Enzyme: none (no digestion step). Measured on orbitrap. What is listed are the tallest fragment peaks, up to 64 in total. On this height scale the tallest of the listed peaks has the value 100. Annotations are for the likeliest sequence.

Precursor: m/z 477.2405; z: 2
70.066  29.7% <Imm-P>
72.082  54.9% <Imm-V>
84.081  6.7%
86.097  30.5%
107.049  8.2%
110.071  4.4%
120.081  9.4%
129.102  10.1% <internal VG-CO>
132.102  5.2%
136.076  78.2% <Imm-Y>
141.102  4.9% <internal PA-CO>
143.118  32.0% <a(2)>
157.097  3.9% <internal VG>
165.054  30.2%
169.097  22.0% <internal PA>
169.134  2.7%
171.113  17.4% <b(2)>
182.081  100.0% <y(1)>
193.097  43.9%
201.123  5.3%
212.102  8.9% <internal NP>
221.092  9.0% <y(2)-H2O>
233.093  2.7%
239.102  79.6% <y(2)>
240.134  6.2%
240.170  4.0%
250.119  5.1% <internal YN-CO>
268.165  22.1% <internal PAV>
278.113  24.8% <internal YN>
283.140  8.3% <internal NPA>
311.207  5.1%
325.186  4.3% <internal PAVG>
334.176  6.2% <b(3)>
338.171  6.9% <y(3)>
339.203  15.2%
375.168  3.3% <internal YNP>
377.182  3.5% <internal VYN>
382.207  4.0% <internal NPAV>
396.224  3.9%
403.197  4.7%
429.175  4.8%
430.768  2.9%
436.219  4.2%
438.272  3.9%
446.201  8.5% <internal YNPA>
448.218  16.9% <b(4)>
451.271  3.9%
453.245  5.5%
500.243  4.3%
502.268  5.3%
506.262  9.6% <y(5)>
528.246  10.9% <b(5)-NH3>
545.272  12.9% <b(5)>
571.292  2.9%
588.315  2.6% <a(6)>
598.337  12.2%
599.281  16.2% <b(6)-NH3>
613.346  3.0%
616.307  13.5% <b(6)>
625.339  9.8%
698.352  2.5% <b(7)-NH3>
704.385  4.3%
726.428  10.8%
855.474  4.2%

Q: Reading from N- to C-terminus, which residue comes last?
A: Tyrosine, Y.

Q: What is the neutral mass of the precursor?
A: By the relation M = (m/z − 1.00728) × 2, M is 952.466 Da.

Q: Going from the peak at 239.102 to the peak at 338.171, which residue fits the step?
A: The observed gap, 99.069, agrees with the residue mass of valine (V), 99.068.

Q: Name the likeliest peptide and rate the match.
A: AVYNPAVGY, confident